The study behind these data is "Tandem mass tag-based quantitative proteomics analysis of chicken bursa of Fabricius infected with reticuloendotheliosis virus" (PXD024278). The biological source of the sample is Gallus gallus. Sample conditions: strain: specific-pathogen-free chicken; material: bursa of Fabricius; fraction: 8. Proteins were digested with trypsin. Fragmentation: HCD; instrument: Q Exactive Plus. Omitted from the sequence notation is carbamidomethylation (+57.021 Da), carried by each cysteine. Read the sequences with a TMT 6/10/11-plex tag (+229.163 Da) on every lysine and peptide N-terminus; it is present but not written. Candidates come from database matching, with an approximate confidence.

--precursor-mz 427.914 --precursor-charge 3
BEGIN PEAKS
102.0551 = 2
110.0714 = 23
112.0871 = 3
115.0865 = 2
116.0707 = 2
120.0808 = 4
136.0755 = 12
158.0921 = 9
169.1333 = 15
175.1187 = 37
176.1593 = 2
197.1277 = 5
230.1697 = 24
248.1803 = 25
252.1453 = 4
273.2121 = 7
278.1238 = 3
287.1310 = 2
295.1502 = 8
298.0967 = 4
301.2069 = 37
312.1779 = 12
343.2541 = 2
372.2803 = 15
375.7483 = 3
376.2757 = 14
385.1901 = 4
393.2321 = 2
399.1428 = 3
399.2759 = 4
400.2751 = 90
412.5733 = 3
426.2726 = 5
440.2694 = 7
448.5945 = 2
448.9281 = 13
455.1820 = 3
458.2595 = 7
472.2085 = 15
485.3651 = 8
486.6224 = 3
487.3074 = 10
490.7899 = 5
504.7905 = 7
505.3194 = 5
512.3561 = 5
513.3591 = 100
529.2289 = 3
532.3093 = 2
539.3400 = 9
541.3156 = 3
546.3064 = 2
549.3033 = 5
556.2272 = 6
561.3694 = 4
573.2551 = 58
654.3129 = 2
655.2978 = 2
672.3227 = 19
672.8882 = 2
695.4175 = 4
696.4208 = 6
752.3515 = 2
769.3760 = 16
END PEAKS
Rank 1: AVLPVTCHR [almost certain]
Mods: only the fixed ones; Formula: C53[13C]4H97N16[15N]O14S; Bond coverage: 8 of 8; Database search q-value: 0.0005; Measured neutral mass: 1280.720 Da; Residues whose order the peaks leave open: none
Explained peaks:
immonium H: 110.0714
immonium R-NH3: 112.0871
y1-NH3: 158.0921
int PV-CO: 169.1333
y1: 175.1187
int PV: 197.1277
cleaved tag: 230.1697
a1: 273.2121
y4-H2O++: 278.1238
y4++: 287.1310
y2-NH3: 295.1502
int CH: 298.0967
b1: 301.2069
y2: 312.1779
a2: 372.2803
y6++: 385.1901
int TCH: 399.1428
b2: 400.2751
y3-NH3: 455.1820
y3: 472.2085
a3: 485.3651
b3: 513.3591
y4-NH3: 556.2272
y4: 573.2551
y5-H2O: 654.3129
y5-NH3: 655.2978
y5: 672.3227
y6-NH3: 752.3515
y6: 769.3760